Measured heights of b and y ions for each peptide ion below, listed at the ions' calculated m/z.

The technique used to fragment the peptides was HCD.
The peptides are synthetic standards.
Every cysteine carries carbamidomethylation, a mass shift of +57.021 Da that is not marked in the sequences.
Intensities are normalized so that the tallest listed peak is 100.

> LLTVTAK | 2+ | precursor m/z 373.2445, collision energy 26
519.31,"100" (y5)
632.40,"32" (y6)
319.20,"28" (y3)
227.18,"17" (b2)
218.15,"9" (y2)
418.27,"9" (y4)
147.11,"7" (y1)
328.22,"1" (b3)

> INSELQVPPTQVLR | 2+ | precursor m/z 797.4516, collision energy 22
810.48,"100" (y7)
784.42,"32" (b7)
909.55,"13" (y8)
1037.61,"10" (y9)
685.35,"7" (b6)
444.21,"6" (b4)
557.29,"6" (b5)
1150.69,"4" (y10)
175.12,"2" (y1)
228.13,"2" (b2)
713.43,"2" (y6)
315.17,"1" (b3)
1366.77,"1" (y12)

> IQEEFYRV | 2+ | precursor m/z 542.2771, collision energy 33
842.40,"100" (y6)
584.32,"27" (y4)
713.36,"25" (y5)
970.46,"24" (y7)
242.15,"15" (b2)
437.25,"9" (y3)
371.19,"4" (b3)

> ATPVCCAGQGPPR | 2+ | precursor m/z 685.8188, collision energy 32
599.78,"100" (y11^2)
1002.41,"85" (b10)
842.39,"31" (y8)
1198.55,"24" (y11)
611.33,"21" (y6)
682.36,"18" (y7)
426.25,"16" (y4)
1101.49,"16" (y10)
501.72,"15" (y9^2)
369.22,"13" (y3)
173.09,"5" (b2)
554.30,"4" (y5)
272.17,"3" (y2)
551.25,"3" (y10^2)
650.30,"3" (y12^2)
175.12,"2" (y1)
270.14,"2" (b3)